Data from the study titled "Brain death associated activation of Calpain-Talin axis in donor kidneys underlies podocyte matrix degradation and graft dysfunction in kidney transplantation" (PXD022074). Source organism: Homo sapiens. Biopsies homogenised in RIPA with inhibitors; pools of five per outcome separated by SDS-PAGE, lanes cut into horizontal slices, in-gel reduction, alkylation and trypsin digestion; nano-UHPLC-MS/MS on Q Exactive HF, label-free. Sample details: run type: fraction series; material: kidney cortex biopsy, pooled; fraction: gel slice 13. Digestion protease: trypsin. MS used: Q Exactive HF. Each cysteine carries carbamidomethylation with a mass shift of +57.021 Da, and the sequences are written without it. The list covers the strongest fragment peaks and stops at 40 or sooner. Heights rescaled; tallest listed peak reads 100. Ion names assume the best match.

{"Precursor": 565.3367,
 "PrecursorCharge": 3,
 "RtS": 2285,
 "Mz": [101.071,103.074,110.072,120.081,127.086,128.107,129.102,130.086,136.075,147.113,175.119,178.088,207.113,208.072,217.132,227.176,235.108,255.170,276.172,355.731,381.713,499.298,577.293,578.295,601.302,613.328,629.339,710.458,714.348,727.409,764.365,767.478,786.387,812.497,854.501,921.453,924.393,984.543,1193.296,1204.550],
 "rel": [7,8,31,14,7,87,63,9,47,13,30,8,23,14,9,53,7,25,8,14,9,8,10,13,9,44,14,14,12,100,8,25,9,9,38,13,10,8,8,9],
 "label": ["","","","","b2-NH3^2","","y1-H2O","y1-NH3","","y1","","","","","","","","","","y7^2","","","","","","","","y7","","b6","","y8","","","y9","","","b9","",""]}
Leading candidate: LRETLNISGPPLKAGK
Posterior probability: 0.90
Other possibilities: -
Modifications: none | Chemical formula: C75H132N22O22 | Matched intensity: 34% | Bond coverage: 5 of 15 | Protein: Cytosol aminopeptidase (LAP3, P28838) | Position in protein: 67-82 | Residues whose order the peaks leave open: L1-N6, P10-G15